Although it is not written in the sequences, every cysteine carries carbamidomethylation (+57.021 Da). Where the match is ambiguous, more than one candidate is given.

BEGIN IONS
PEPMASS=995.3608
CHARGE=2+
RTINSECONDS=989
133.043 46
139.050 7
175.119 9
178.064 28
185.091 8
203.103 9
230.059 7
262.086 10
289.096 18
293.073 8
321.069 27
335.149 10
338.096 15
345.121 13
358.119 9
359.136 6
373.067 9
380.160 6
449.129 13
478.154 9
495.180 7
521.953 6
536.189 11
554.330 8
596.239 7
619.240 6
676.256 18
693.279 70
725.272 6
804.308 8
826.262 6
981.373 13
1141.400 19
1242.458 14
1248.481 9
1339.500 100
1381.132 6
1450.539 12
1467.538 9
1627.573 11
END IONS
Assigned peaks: y1 +R (175.119) | y2 +C (335.149) | y3 +C (495.180) | y5 +PT (693.279) | y7 +CQ (981.373) | y8 +C (1141.400) | y9 +T (1242.458) | y10 +P (1339.500) | y12 +CQ (1627.573) | b2 +TT (203.103) | y3-NH3 (478.154) | y5-NH3 (676.256) | y6-NH3 (804.308) | y11-NH3 (1450.539) | y11-H2O 2+ (725.272) | b2-H2O (185.091) | b3-H2O (345.121) | int(TC) (262.086) | int(CQ) (289.096) | int(CC-CO) (293.073) | int(CC) (321.069) | int(PTC) (359.136) | int(CCQ) (449.129) | imm. C(cam) (133.043)
Proposed peptide: TTCCQPTCCQPTCCR 0.99
PTMs: only the fixed ones
Chemical formula: C72H120N26O28S6
Calculated mass: 1988.7090 Da
Precursor error: -1.0 ppm
Matched intensity: 76%
Backbone bonds with an ion: 10 of 14
Precursor neutral mass: 1988.707 Da

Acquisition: Sample details: run type: standard. Fragmentation | HCD. The peptides are synthetic standards.